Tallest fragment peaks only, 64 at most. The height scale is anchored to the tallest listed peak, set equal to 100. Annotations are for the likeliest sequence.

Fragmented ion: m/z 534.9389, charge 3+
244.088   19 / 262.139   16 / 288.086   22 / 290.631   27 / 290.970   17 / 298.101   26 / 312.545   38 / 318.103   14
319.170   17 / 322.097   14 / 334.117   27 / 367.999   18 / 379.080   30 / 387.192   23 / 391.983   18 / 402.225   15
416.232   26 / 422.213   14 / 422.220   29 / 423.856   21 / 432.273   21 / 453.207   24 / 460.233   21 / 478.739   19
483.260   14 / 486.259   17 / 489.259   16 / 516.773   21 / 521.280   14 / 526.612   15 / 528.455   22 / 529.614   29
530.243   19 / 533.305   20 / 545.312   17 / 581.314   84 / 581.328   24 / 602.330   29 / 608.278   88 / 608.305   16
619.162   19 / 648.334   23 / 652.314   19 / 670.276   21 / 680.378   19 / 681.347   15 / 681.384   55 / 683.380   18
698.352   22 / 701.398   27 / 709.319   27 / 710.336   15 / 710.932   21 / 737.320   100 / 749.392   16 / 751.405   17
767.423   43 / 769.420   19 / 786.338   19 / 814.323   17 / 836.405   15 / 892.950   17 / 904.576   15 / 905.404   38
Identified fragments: 581.314 -> y5; 680.378 -> y6 +V; 767.423 -> y7 +S; 422.213 -> b4; 608.278 -> b6 +GE; 737.320 -> b7 +E; 749.392 -> y7-H2O; 489.259 -> y9-H2O 2+; 905.404 -> b9-H2O; 453.207 -> b9-H2O 2+; 416.232 -> internal ACKL
Ranked matches: {"HNLGGEEVSVACKLF": "90%"}
PTMs: none
Theoretical neutral mass: 1601.7872 Da
Cleavages seen: 6 of 14
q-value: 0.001
Source protein: Alpha-2-HS-glycoprotein (Ahsg, P29699)
Location: 236-250
Measured neutral mass: 1601.795 Da
Order not fixed by the main ion series: H1-G4, G5-E6, A11-F15

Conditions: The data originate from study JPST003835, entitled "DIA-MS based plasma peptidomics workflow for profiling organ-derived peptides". The analysed material came from Mus musculus. Recorded for this sample: material: plasma; extract: endogenous peptide extract. There was no protease digestion in this experiment. Source instrument: timsTOF HT.